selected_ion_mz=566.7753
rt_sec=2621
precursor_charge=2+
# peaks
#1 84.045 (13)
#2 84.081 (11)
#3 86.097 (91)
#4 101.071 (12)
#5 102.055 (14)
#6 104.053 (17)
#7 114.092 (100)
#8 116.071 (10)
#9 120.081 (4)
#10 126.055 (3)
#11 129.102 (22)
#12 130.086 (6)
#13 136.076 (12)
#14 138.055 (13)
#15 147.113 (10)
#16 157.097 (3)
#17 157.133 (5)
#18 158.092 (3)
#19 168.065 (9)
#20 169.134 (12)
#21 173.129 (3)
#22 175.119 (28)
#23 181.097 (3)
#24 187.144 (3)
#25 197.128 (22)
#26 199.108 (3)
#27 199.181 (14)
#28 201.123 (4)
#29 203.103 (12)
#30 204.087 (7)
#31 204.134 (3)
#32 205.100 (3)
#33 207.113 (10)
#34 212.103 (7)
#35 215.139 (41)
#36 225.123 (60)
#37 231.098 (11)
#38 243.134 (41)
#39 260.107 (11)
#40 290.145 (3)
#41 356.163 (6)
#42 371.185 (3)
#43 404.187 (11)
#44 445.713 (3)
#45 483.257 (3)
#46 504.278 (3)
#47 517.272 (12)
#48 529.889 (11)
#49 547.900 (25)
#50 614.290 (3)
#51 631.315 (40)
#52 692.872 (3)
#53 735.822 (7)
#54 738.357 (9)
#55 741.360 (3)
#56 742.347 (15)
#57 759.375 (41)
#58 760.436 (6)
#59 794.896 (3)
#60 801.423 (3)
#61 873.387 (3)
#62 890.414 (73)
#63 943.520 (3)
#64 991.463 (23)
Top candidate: [Acetyl]-VTMQNLNDR, probability 0.99
Calculated monoisotopic mass: 1131.5343 Da | Residues the ladder does not order: none
Peaks accounted for:
m/z 114.092: a1
m/z 86.097: imm. L/I
m/z 890.414: y7
m/z 225.123: b2-H2O
m/z 243.134: b2
m/z 759.375: y6
m/z 215.139: a2
m/z 631.315: y5
m/z 175.119: y1
m/z 991.463: y8
m/z 104.053: imm. M
m/z 742.347: y6-NH3
m/z 84.045: imm. Q-NH3
m/z 101.071: imm. Q
m/z 517.272: y4
m/z 404.187: y3
m/z 260.107: MQ internal
m/z 356.163: b3-H2O
m/z 873.387: y7-NH3
m/z 614.290: y5-NH3
m/z 371.185: y6-H2O++
m/z 741.360: y6-H2O
m/z 290.145: y2
m/z 445.713: y7++
m/z 158.092: y1-NH3

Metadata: The analysed material came from Homo sapiens. Sample details: strain: A549; material: cells; treatment: TNF-alpha; extract: FLAG-TNF receptor complex pull-down, in-gel digestion; method: SILAC labelling; fraction: 1. Digestion protease: trypsin. The method of fragmentation was HCD.